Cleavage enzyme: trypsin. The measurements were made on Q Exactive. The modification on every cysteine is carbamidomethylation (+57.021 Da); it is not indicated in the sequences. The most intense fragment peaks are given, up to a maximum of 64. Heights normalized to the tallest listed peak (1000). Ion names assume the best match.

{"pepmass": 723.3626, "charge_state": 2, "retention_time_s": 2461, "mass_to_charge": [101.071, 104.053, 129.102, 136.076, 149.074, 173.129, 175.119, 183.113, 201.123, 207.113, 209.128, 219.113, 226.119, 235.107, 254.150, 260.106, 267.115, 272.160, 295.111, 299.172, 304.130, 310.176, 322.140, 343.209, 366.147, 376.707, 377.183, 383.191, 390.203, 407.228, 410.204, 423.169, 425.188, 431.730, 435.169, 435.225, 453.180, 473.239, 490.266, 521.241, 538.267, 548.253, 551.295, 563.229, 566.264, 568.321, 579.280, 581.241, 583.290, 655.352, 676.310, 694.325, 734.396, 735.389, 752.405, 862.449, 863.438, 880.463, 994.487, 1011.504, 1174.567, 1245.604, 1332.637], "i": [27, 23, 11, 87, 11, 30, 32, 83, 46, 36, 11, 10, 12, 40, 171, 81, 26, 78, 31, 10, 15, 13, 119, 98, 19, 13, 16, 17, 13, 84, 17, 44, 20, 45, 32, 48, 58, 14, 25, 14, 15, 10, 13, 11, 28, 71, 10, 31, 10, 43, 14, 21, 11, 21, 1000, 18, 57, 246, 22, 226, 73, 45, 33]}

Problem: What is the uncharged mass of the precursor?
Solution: Take the m/z, subtract 1.00728, multiply what remains by 2, and you get 1444.711 Da.

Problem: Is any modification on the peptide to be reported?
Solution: No, none.

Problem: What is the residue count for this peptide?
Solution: Number of residues: 13.

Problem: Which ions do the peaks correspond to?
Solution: 101.071: immonium Q | 104.053: immonium M | 136.076: immonium Y | 173.129: a2 | 175.119: y1 | 183.113: b2-H2O | 201.123: b2 | 207.113: internal AY-CO | 226.119: internal QP | 235.107: internal AY | 254.150: b3-H2O | 260.106: internal MQ | 267.115: internal YM-CO | 272.160: b3 | 295.111: internal YM | 304.130: internal SAY-H2O | 322.140: internal SAY | 343.209: y3 | 366.147: internal AYM | 376.707: y7²⁺ | 407.228: a4 | 410.204: internal QPSP | 423.169: internal YMQ | 431.730: y8-H2O²⁺ | 435.225: b4 | 453.180: internal SAYM | 538.267: a5 | 548.253: b5-H2O | 551.295: y5-NH3 | 566.264: b5 | 568.321: y5 | 579.280: y10-NH3²⁺ | 655.352: y6 | 676.310: b6-H2O | 694.325: b6 | 734.396: y7-H2O | 752.405: y7 | 862.449: y8-H2O | 863.438: y8-NH3 | 880.463: y8 | 994.487: y9-NH3 | 1011.504: y9 | 1174.567: y10 | 1245.604: y11 | 1332.637: y12

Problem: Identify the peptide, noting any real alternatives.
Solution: ISAYMQPSPQPAR (confident)

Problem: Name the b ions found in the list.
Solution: b2, b3, b4, b5 and b6.

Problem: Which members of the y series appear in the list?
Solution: y1, y3, y5, y6, y7, y8, y9, y10, y11 and y12.

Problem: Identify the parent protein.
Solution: CBS domain-containing protein (F7D13_02360, A0ABX6EDL0, Methylocystis rosea), residues 72 to 84.